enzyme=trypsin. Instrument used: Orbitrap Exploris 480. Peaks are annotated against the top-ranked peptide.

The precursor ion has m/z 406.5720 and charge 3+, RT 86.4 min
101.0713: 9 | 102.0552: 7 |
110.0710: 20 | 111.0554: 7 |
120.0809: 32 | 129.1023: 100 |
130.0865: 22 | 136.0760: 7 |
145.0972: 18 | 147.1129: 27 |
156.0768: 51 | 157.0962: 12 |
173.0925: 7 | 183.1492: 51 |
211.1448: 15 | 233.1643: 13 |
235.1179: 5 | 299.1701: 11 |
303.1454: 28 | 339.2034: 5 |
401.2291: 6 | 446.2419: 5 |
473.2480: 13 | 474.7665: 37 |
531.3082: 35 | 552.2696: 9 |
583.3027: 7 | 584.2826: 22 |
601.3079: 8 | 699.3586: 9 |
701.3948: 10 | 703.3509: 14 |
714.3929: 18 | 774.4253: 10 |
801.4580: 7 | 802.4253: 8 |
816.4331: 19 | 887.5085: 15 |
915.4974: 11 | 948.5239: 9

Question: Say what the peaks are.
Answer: [(147.1129, "y1 +K"), (948.5239, "y8"), (474.7665, "y8²⁺"), (531.3082, "y9²⁺ +I"), (157.0962, "b2 +GV"), (801.4580, "b7"), (401.2291, "b7²⁺"), (915.4974, "b8 +N"), (130.0865, "y1-NH3"), (129.1023, "a2"), (887.5085, "a8"), (120.0809, "Imm-F")]

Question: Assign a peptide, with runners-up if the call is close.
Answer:
1. GVIFDRINGVK [99%]

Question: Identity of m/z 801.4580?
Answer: The identity of the m/z 801.4580 peak is b7: the first 7 residues (GVIFDRI), charge 1+.

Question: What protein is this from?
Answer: Prohibitin-1 (PHB1, P40961), residues 38 to 48.